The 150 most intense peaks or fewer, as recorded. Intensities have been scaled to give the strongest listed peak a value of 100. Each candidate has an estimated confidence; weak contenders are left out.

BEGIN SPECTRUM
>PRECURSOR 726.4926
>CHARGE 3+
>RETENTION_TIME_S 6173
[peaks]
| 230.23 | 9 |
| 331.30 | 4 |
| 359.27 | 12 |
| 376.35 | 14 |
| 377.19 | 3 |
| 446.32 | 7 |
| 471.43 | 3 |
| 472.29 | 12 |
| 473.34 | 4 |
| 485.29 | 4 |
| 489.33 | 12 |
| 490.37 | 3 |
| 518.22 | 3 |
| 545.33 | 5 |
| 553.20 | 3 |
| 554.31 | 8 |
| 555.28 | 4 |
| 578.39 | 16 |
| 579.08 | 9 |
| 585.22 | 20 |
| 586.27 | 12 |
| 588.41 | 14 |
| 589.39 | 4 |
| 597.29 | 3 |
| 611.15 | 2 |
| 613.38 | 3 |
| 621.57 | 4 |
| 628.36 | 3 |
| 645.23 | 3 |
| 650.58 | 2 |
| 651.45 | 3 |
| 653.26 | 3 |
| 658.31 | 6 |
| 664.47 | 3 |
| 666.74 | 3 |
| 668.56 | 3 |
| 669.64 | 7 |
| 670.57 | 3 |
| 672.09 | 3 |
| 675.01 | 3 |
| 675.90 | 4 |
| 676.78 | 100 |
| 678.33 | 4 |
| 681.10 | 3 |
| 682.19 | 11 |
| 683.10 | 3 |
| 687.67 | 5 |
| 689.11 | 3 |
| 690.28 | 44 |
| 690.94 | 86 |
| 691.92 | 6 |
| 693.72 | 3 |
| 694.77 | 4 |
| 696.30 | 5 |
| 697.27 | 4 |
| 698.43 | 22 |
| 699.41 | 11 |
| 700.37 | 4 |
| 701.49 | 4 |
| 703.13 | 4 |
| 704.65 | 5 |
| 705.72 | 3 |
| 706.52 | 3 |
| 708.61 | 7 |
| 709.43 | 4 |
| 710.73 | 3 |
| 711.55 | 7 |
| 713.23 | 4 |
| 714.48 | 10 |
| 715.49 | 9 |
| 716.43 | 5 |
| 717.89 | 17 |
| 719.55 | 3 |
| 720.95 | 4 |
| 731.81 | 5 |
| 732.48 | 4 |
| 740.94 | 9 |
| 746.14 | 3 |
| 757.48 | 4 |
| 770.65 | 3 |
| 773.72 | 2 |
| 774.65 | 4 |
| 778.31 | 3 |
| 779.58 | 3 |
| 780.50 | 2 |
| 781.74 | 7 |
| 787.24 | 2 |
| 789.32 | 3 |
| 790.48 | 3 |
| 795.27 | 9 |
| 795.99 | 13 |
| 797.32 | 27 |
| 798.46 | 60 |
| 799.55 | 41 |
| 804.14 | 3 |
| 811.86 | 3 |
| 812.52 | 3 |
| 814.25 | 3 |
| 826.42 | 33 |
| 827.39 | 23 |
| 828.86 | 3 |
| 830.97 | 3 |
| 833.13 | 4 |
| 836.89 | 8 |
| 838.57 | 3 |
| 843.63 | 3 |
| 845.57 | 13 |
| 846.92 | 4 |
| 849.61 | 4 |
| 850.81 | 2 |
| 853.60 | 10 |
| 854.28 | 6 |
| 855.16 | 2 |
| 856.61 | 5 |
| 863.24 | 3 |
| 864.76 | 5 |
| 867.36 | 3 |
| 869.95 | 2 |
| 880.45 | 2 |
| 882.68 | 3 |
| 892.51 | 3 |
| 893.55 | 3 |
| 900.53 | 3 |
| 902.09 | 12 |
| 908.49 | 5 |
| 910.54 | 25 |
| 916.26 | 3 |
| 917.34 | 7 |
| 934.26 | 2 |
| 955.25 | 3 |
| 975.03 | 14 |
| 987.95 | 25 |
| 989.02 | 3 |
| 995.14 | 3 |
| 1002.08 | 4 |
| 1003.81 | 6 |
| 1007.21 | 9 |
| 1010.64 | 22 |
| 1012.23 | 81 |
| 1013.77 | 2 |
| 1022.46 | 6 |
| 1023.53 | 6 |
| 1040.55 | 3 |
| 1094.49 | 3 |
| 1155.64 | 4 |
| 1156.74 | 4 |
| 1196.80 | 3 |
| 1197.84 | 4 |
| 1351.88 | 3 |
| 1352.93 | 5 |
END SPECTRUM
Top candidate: [+229.1629]-ELLLQPVK[+229.1629]PIVLK[+229.1629]
Confidence in the match: 0.99
Modified residues: a TMT 6/10/11-plex tag on the N-terminus, a TMT 6/10/11-plex tag on K8 and a TMT 6/10/11-plex tag on K13 | Chemical formula: C96[13C]12H188N19[15N]3O23 | Calculated mass: 2176.4531 Da | Mass error: +1.3 ppm | Share of listed intensity explained: 42% | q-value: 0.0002 | Taxon: Mus musculus | Observed mass: 2176.456 Da | Order not shown by the fragments: P6-V7
Identified fragments: 676.78: y8^2, 690.94: b8^2, 798.46: y5, 826.42: b5, 797.32: y10^2, 910.54: y12^2, 827.39: b5 iso1, 698.43: b4, 585.22: b3, 578.39: y6^2, 588.41: y3, 376.35: y1, 795.99: b10^2, 359.27: b1 or y1-NH3, 472.29: b2, 489.33: y2, 699.41: b4 iso1, 853.60: y11^2, 740.94: y9^2, 701.49: y4, 589.39: y3 iso1, 473.34: b2 iso1, 490.37: y2 iso1, 1351.88: y8, 377.19: y1 iso1

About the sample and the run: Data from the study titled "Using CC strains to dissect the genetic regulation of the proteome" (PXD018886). The analysed material came from Mus musculus. Sample conditions: material: liver; strain: Collaborative Cross inbred strains (mixed); mixed: 10 Collaborative Cross mice of both sexes plus pooled reference channel. Enzyme: trypsin. Spectra from Orbitrap Fusion Lumos, fragmentation method CID. Fragments were measured at unit resolution, so match them within 0.5 m/z.